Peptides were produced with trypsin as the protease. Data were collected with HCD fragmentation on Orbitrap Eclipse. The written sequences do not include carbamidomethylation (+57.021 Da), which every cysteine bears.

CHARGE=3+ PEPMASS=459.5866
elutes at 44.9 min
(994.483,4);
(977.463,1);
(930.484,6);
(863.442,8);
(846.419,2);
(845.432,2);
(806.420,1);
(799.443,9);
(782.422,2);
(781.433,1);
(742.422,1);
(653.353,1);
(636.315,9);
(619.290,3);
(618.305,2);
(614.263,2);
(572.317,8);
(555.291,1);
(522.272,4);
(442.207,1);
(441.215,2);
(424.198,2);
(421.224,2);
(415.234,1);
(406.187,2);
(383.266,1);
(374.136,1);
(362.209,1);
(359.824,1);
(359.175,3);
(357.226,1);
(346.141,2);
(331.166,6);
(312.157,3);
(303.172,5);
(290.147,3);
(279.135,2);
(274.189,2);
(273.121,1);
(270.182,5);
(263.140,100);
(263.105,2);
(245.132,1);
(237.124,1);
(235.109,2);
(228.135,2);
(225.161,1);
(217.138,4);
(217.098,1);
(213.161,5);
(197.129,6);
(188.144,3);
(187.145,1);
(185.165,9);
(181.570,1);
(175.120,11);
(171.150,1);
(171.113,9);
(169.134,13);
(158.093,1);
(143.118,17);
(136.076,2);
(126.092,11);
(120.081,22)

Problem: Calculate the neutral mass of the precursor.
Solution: With 1.00728 as the proton mass, (m/z − 1.00728) × 3 = 1375.738 Da.

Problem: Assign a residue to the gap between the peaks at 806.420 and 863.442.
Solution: The spacing comes out at 57.022. That corresponds to glycine (G), residue mass 57.021.

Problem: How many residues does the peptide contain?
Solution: 12 residues in total.

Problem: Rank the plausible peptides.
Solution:
1) AVVLMGK[Acetyl]NTM[Oxidation]VR - firm

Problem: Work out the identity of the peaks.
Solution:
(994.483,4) y8;
(977.463,1) y8-17;
(930.484,6) y8-64;
(863.442,8) y7;
(846.419,2) y7-17;
(845.432,2) y7-18;
(806.420,1) y6;
(799.443,9) y7-64;
(782.422,2) unassigned;
(781.433,1) unassigned;
(742.422,1) y6-64;
(653.353,1) y11^2;
(636.315,9) y5;
(619.290,3) y5-17;
(618.305,2) y5-18;
(614.263,2) unassigned;
(572.317,8) y5-64;
(555.291,1) unassigned;
(522.272,4) y4;
(442.207,1) unassigned;
(441.215,2) unassigned;
(424.198,2) unassigned;
(421.224,2) y3;
(415.234,1) unassigned;
(406.187,2) unassigned;
(383.266,1) b4;
(374.136,1) unassigned;
(362.209,1) unassigned;
(359.824,1) unassigned;
(359.175,3) internal MGK[Acetyl];
(357.226,1) y3-64;
(346.141,2) unassigned;
(331.166,6) unassigned;
(312.157,3) unassigned;
(303.172,5) unassigned;
(290.147,3) unassigned;
(279.135,2) unassigned;
(274.189,2) y2;
(273.121,1) unassigned;
(270.182,5) b3;
(263.140,100) unassigned;
(263.105,2) unassigned;
(245.132,1) unassigned;
(237.124,1) unassigned;
(235.109,2) unassigned;
(228.135,2) unassigned;
(225.161,1) unassigned;
(217.138,4) unassigned;
(217.098,1) unassigned;
(213.161,5) unassigned;
(197.129,6) unassigned;
(188.144,3) unassigned;
(187.145,1) unassigned;
(185.165,9) unassigned;
(181.570,1) unassigned;
(175.120,11) y1;
(171.150,1) unassigned;
(171.113,9) b2;
(169.134,13) unassigned;
(158.093,1) y1-17;
(143.118,17) a2;
(136.076,2) unassigned;
(126.092,11) K(ac)-17 immonium;
(120.081,22) unassigned

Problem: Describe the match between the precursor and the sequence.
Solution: The deviation from the calculated m/z of 459.5845 is +4.6 ppm.

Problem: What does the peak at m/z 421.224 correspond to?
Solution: Peak at m/z 421.224, assigned y3: the last 3 residues (MVR), charge 1+.

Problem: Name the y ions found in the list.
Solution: y1, y2, y3, y4, y5, y6, y7, y8 and y11.